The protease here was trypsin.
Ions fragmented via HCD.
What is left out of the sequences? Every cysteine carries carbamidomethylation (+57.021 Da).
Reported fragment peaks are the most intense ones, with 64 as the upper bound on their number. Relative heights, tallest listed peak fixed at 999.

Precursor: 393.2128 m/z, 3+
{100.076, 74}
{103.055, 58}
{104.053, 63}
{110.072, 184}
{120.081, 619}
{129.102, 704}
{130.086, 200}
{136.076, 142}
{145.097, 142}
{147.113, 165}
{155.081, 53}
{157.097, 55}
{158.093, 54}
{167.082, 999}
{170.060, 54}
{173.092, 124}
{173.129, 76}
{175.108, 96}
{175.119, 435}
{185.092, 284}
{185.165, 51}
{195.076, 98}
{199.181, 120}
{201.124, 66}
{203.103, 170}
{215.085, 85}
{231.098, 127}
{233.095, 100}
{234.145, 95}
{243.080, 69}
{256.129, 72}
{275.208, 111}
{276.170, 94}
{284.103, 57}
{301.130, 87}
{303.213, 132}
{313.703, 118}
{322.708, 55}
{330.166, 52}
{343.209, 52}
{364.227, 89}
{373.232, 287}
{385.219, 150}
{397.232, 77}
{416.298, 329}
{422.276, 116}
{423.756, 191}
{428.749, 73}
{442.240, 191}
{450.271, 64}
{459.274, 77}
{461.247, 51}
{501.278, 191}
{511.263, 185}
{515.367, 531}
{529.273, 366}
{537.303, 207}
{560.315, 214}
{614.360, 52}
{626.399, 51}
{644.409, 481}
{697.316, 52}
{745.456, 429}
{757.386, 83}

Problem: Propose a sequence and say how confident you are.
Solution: EMATTEVLKR [0.99]

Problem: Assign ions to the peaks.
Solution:
104.05 imm M
158.09 y1-NH3
175.12 y1
233.10 a2
243.08 b2-H2O
303.21 y2
313.70 y5-H2O^2
322.71 y5^2
330.17 internal TEV
364.23 y6-H2O^2
373.23 y6^2
416.30 y3
423.76 y7^2
450.27 y8-H2O^2
459.27 y8^2
515.37 y4
626.40 y5-H2O
644.41 y5
745.46 y6

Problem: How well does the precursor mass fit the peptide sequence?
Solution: The computed m/z is 393.2130; the error is therefore -0.6 ppm.

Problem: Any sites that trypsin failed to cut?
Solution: Yes, 1: after K9.

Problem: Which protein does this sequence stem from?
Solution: Methylenetetrahydrofolate reductase (NADPH) (MTHFR, P42898, Homo sapiens), residues 326 to 335.

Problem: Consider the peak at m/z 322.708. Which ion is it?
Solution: m/z 322.708 is assigned as y5^2, that is, the last 5 residues (EVLKR), charge 2+.